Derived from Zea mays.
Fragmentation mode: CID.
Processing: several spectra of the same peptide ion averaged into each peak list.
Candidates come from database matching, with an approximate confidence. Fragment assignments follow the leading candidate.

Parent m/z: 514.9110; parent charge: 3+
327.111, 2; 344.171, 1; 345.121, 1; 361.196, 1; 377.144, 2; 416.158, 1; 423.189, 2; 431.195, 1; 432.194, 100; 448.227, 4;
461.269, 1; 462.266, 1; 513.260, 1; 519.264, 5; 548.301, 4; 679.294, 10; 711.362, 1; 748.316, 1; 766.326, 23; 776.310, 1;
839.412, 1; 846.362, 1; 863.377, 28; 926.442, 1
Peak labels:
ion	m/z
y4	461.27
y5 +S	548.30
y6 +Y	711.36
b3 +FND	377.14
Candidates, best first:
#1 FNDVQNNYSSQVK [0.90]
Calculated mass: 1541.7110 Da
Residues the ladder does not order: F1-D3, V4-N7, S10-K13